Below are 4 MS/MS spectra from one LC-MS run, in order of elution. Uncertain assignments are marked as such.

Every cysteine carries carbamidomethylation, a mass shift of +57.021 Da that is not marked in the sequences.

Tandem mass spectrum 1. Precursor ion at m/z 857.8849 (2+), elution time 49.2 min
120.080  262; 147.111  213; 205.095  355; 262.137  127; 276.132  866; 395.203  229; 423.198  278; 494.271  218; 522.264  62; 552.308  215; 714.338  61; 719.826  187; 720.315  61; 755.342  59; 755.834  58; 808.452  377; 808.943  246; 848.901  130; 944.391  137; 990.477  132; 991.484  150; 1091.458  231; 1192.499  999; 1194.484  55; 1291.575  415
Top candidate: GFAFVTFDDHDTVDK with an M+1 precursor
Confidence: 0.90
Alternative assignments: none close
Matched intensity: 78%
Observed mass: 1713.755 Da (M+1 peak)
Order not shown by the fragments: G1-F2, H10-V13
Annotation: 147.111 y1 +K, 262.137 y2 +D, 714.338 y6, 944.391 y8 +DD, 1091.458 y9 +F, 1192.499 y10 +T, 1291.575 y11 +V, 719.826 y12++ +F, 755.342 y13++ +A, 205.095 b2 +GF, 276.132 b3 +A, 423.198 b4 +F, 522.264 b5 +V, 395.203 a4, 494.271 a5, 120.080 immonium F, 755.834 y13++ 13C

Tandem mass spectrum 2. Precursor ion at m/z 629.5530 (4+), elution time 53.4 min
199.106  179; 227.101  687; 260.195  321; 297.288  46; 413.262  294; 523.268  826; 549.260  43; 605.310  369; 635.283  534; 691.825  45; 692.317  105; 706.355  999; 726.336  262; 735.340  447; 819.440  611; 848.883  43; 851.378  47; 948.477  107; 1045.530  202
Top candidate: no confident match
Observed mass: 2514.183 Da

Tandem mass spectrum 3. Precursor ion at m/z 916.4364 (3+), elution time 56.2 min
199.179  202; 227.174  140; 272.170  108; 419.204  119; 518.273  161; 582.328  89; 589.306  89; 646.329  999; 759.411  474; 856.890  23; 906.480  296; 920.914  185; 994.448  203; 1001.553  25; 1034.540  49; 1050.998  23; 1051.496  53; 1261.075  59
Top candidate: not identified
Observed mass: 2746.287 Da

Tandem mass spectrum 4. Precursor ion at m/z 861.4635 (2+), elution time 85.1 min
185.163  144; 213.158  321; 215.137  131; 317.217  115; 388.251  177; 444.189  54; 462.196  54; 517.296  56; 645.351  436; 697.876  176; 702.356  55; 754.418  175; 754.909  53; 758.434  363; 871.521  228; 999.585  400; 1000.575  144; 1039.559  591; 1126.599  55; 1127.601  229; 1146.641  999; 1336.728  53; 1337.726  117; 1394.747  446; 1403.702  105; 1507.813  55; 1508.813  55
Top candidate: no peptide assigned
Observed mass: 1720.912 Da

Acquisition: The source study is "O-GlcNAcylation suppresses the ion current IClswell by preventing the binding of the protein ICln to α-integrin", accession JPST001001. Sample from Homo sapiens. enzyme=trypsin. The experiment used Q Exactive as its mass spectrometer.